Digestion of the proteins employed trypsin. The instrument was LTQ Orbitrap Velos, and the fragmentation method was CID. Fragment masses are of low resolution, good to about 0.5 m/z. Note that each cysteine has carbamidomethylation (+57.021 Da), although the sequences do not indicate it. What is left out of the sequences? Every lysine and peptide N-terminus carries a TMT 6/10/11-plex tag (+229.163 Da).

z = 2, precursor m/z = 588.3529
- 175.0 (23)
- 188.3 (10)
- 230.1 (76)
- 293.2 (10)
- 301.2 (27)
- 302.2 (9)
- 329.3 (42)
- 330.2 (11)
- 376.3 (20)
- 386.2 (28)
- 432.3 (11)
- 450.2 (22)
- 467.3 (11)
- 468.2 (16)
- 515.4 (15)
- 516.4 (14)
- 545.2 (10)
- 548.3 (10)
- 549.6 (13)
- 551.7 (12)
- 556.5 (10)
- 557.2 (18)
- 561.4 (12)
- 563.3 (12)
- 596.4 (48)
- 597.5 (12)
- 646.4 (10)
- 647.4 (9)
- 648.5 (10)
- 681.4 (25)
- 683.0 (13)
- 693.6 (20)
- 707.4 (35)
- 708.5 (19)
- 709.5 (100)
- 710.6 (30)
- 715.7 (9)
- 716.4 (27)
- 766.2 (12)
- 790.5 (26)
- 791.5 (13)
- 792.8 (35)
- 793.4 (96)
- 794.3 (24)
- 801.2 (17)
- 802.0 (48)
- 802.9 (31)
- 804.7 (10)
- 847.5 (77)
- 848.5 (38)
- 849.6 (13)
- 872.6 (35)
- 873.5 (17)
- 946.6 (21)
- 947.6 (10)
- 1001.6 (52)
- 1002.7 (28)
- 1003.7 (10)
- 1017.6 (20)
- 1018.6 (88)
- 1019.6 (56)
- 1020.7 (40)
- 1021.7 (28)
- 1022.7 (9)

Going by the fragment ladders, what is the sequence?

Precursor neutral mass is 1174.691 Da (m/z 588.3529, charge state 2+).

y ions read from the C-terminal end; the starting point is water plus a proton (19.018):
y1 175.0: +156.0 = R
y3 467.3: +292.3 = perhaps E + Y (order unknown)
y5 693.6: +226.3 = perhaps E + P, or L/I + L/I (order unknown)
y6 790.5: +96.9 = P
y7 847.5: +57.0 = G
Remaining mass between the last y ion and MH+: 328.2 = V with the terminal +229.16

From the N-terminus, the b series, with one proton (1.007) as its origin:
b1 329.3: +328.3 = V with the terminal +229.16
b2 386.2: +56.9 = G
b4 596.4: +210.2 = perhaps L/I + P (order unknown)
b5 709.5: +113.1 = L/I
b6 872.6: +163.1 = Y
b7 1001.6: +129.0 = E
Step from the last b ion to MH+ less water: 156.1 = R

Between the cleavages of b 596.4 and y 693.6, by the precursor mass: 113.3 = L/I

Match = VGPLLYER, mass (calc.) = 1174.691 Da. The masses do not tell L from I, so that choice is not read from the ladders.

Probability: 0.99
Labelled peaks: y1 (175.0) | y3 (467.3) | y5 (693.6) | y6 (790.5) | y7 (847.5) | b1 (329.3) | b2 (386.2) | b4 (596.4) | b5 (709.5) | b6 (872.6) | b7 (1001.6) | y3-NH3 (450.2) | y4-NH3 (563.3) | a1 (301.2) | b4 isotope (597.5) | b5 isotope (710.6) | y6 isotope (791.5) | y7 isotope (848.5) | b6 isotope (873.5) | b7 isotope (1002.7)